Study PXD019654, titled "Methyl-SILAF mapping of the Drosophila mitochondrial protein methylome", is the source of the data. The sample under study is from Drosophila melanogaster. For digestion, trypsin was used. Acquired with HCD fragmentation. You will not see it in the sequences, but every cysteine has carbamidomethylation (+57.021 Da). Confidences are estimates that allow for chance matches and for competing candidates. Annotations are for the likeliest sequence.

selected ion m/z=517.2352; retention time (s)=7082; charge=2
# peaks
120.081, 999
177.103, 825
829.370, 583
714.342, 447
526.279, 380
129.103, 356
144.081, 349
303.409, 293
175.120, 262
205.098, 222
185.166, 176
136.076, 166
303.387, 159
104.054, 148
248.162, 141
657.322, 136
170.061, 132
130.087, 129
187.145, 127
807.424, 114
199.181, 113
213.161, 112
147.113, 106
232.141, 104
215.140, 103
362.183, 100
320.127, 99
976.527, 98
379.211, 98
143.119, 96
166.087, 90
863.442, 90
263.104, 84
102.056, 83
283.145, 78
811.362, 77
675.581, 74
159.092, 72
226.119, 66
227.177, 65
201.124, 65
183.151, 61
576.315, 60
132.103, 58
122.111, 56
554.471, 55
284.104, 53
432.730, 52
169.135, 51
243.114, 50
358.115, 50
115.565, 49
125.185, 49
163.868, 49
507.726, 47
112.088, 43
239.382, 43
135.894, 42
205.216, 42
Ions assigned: immonium M (104.054) | immonium R-NH3 (112.088) | immonium F (120.081) | y1 (175.120) | a2 (177.103) | b2 (205.098) | y2 (232.141) | internal FD (263.104) | b3 (320.127) | y3-NH3 (362.183) | y3 (379.211) | y4 (526.279) | y5 (657.322) | y6 (714.342) | y7-H2O (811.362) | y7 (829.370)
ID: GFDGMFFGR [0.99]
Molecular formula: C48H64N12O12S
Calculated monoisotopic mass: 1032.4487 Da
Precursor error: +6.9 ppm
Backbone bonds with an ion: 7 of 8
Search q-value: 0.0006
Species: Drosophila melanogaster